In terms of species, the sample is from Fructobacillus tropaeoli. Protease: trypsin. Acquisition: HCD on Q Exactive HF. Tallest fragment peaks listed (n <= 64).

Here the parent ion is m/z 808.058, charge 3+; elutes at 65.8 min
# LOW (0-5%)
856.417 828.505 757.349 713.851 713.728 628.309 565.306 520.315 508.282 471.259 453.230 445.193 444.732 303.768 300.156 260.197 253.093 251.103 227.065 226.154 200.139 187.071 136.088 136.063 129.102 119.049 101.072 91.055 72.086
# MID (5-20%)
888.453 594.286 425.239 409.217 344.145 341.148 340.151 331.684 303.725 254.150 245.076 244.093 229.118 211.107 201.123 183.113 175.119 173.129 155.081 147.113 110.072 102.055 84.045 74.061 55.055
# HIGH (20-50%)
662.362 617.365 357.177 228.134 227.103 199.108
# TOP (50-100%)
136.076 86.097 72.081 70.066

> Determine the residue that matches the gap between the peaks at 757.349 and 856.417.
The spacing of 99.068 matches valine (V), whose residue mass is 99.068.

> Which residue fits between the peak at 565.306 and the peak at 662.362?
That is a gap of 97.056, so it matches proline (P) (residue mass 97.053).

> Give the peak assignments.
175.119 [y1+ +R], 409.217 [y3+ +SF], 508.282 [y4+ +V], 565.306 [y5+ +G], 662.362 [y6+ +P], 331.684 [y6++], 888.453 [y8+ +PE], 444.732 [y8++], 229.118 [b2+ +ID], 594.286 [b5+ +LHD], 757.349 [b6+ +Y], 856.417 [b7+ +V], 211.107 [b2-H2O+], 201.123 [a2+], 155.081 [internal PG], 199.108 [internal PE-CO], 227.065 [internal ED-H2O], 227.103 [internal PE], 245.076 [internal ED], 253.093 [internal HD], 254.150 [internal PGV], 344.145 [internal VED], 445.193 [internal TVED], 70.066 [imm. P], 72.081 [imm. V], 74.061 [imm. T], 84.045 [imm. E-H2O], 86.097 [imm. L/I], 102.055 [imm. E], 110.072 [imm. H], 136.076 [imm. Y]

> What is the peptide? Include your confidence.
IDLHDYVATVEDYPEPGVSFR [0.99]